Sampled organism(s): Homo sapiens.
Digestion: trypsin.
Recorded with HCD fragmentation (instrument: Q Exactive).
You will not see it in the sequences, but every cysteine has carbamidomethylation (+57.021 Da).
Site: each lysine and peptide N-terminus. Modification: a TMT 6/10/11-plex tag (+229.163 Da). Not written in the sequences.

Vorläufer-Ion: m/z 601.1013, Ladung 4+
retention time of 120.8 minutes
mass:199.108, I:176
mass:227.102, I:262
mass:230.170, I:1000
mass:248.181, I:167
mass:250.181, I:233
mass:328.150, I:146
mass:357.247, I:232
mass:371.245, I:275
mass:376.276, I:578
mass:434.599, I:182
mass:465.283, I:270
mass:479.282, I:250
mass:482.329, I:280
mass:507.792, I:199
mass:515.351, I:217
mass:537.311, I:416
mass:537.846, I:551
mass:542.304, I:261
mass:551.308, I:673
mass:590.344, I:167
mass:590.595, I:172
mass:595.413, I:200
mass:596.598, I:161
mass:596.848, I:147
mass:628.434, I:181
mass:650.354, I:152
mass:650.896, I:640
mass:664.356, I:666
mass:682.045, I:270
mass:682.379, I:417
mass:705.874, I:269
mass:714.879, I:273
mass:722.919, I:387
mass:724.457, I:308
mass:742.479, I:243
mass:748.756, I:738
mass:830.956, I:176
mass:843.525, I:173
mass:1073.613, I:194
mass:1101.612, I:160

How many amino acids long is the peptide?
The peptide is 17 residues long.

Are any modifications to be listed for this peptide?
None.

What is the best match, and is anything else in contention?
LRLESEGSPETLTNLRK
Est. probability: 0.99

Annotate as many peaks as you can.
tag ion = 230.170 | b8++ = 551.308 | b10++ = 664.356 | y9++ = 650.896 | y1 = 376.276 | y7++ = 537.846 | y11++ = 722.919 | b4-NH3 = 724.457 | b2-NH3 = 482.329 | b4++ = 371.245 | b11++ = 714.879 | b11-H2O++ = 705.874 | int PE = 227.102 | b8-H2O++ = 542.304 | b6++ = 479.282 | y4-NH3 = 742.479 | b2++ = 250.181 | y2-NH3 = 515.351 | b3-NH3 = 595.413 | b7++ = 507.792 | a8 = 1073.613 | y3-NH3 = 628.434 | int PE-CO = 199.108 | y13++ = 830.956 | y5-NH3 = 843.525 | precursor-H2O++++ = 596.598 | b8 = 1101.612 | precursor-NH3++++ = 596.848 | int PET = 328.150